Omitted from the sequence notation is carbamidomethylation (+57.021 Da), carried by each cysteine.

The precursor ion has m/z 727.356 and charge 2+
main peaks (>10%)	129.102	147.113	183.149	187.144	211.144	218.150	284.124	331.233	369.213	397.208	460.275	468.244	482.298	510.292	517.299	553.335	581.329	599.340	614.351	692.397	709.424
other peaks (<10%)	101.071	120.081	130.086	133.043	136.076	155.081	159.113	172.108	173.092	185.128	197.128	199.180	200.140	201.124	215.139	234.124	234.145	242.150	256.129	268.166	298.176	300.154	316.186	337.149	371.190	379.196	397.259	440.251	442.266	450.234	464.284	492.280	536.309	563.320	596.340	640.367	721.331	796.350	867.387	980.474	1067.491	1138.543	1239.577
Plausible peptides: {"TLTASLANFDADSK": "probable"}
Calculated monoisotopic mass: 1452.7096 Da; Cleavages seen: 8 of 13; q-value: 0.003; Source protein: Uncharacterized protein (TRIADDRAFT_60529, B3S8G2); Precursor neutral mass: 1452.697 Da; Residues the ladder does not order: T1-L2, N8-D12
Annotated peaks: 187.144 (a_2), 369.213 (b_4-H2O), 129.102 (y_1-H2O), 147.113 (y_1), 867.387 (y_8), 215.139 (b_2), 1067.491 (y_10), 120.081 (imm(F)), 130.086 (y_1-NH3), 796.350 (y_7), 298.176 (b_3-H2O), 640.367 (b_7-H2O), 1239.577 (y_12), 980.474 (y_9), 234.145 (y_2), 1138.543 (y_11), 316.186 (b_3), 197.128 (b_2-H2O)

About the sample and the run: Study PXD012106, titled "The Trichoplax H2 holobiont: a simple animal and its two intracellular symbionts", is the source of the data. Species: Trichoplax sp. H2. Sample conditions: material: whole animals. Peptides were generated by digestion with trypsin. Fragment spectra were generated by HCD and measured on Q Exactive.